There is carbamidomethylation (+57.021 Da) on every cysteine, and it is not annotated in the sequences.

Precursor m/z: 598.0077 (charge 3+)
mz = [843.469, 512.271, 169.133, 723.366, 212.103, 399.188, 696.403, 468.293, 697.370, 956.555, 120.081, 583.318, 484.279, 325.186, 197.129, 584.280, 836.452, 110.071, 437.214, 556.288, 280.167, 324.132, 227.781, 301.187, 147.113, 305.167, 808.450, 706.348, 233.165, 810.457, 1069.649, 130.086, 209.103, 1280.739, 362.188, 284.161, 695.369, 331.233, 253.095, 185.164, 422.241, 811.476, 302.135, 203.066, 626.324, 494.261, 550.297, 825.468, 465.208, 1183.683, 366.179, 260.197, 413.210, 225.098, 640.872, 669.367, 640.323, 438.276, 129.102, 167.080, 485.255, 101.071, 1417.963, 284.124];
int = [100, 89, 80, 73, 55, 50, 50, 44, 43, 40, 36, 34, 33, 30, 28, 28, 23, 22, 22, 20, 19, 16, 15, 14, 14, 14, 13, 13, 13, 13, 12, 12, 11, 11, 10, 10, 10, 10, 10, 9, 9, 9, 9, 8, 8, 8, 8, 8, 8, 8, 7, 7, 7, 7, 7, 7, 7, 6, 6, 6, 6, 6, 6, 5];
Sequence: PVSDLPNLLFLDHALK
Confidence in the match: 0.99
Calculated monoisotopic mass: 1790.9931 Da
Precursor mass error: +4.6 ppm
Intensity explained: 78%
Organism: Mus musculus
Residues the ladder does not order: P1-V2
Peak assignments: y7 at 843.469, b5 at 512.271, a2 at 169.133, b7 at 723.366, PN internal at 212.103, b4 at 399.188, y6 at 696.403, y4 at 468.293, y8 at 956.555, F immonium at 120.081, y5 at 583.318, a5 at 484.279, LPN internal at 325.186, b2 at 197.129, b8 at 836.452, H immonium at 110.071, LDHA internal at 437.214, DHA internal at 324.132, y1 at 147.113, b7-NH3 at 706.348, y9 at 1069.649, y1-NH3 at 130.086, HA internal at 209.103, y11 at 1280.739, b3 at 284.161, a7 at 695.369, y3 at 331.233, DH internal at 253.095, y7^2+ at 422.241, VSD internal at 302.135, SD internal at 203.066, b5-H2O at 494.261, y7-H2O at 825.468, y10 at 1183.683, LDH internal at 366.179, y2 at 260.197, DH-CO internal at 225.098, y11^2+ at 640.872, y1-H2O at 129.102, VSD-H2O internal at 284.124

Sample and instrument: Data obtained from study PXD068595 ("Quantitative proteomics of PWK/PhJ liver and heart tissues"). Sample organism: Mus musculus. Conditions of this sample: strain: PWK/PhJ; material: heart. Digestion of the proteins employed trypsin. MS instrument: Orbitrap Exploris 480 | fragmentation: HCD.